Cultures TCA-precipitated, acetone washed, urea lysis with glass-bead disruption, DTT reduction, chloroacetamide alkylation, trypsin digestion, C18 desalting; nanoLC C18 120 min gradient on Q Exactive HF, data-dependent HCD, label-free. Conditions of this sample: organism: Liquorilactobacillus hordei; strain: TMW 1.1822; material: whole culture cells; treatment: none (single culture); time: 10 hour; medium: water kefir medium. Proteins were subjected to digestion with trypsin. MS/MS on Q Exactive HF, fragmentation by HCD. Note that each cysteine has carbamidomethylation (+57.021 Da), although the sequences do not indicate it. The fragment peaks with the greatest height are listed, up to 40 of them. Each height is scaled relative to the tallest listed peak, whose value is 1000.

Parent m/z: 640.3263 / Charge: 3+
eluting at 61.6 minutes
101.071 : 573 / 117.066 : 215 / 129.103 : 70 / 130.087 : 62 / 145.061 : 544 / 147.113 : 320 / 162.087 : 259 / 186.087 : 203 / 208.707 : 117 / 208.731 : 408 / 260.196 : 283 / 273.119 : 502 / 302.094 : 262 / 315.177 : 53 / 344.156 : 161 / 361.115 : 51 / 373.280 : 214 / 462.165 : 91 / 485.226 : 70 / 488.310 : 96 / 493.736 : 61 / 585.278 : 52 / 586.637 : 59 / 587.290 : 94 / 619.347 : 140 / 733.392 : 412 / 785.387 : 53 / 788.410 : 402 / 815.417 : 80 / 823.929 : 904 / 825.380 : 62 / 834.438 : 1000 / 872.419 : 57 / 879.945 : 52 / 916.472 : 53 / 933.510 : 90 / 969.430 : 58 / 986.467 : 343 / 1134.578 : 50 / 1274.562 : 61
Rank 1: SGQASRPTSNVTNMDILK
P(correct): 99%
Molecular formula: C78H135N25O29S
Error: -0.4 ppm
Explained intensity: 85%
Bond coverage: 15 of 17
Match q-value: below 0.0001
Protein: Cell cycle protein GpsB (gpsB, A0A3Q8C9V1)
Residues: 72-89
Organism: Liquorilactobacillus hordei
Residues whose order the peaks leave open: S5-R6, P7-T8
Annotation:
101.071: imm(Q)
117.066: a2
129.103: y1-H2O
130.087: y1-NH3
145.061: b2
147.113: y1
186.087: int. GQ
260.196: y2
273.119: b3
315.177: int. ASR
344.156: b4
361.115: int. NMD
373.280: y3
462.165: int. TNMD
485.226: b10-NH3^2
488.310: y4
493.736: b10^2
585.278: b12-NH3^2
587.290: b6
619.347: y5
733.392: y6
785.387: b8
788.410: y14^2
815.417: y15-NH3^2
823.929: y15^2
834.438: y7
872.419: b9
916.472: y17^2
933.510: y8
969.430: b10-NH3
986.467: b10
1134.578: y10